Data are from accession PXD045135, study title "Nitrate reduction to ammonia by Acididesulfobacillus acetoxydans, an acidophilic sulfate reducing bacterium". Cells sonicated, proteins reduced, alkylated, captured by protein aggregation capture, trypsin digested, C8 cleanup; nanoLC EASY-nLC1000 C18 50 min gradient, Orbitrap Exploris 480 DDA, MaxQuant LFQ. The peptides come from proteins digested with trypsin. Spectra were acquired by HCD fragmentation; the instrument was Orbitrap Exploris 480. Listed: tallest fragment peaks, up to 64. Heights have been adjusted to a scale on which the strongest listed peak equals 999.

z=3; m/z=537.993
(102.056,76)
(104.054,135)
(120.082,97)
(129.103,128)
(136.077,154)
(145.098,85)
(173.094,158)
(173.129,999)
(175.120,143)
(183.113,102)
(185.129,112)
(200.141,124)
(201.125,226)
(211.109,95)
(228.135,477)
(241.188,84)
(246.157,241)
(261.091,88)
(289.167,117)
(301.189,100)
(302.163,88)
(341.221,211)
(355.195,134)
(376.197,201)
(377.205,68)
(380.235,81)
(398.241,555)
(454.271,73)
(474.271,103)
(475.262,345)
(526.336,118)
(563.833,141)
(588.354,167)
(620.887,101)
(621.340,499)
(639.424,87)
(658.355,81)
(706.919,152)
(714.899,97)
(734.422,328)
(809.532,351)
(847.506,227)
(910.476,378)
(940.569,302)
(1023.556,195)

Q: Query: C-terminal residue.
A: Lysine, symbol K.

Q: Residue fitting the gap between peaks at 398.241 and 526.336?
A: The spacing of 128.095 matches lysine (K), whose residue mass is 128.095.

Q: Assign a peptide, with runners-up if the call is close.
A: SITALSVMGLIKPPGK (confidence 0.99)

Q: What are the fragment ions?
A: 104.054 immonium M; 129.103 y1-H2O; 173.129 a2; 183.113 b2-H2O; 201.125 b2; 301.189 y3; 355.195 b4-H2O; 398.241 y4; 526.336 y5; 563.833 y11(2+); 639.424 y6; 809.532 y8; 940.569 y9
Probably mixed in: LNLIFIDAR [z=2] - 175.120 y1; 228.135 b2; 246.157 y2; 341.221 b3; 474.271 y4; 621.340 y5; 734.422 y6; 847.506 y7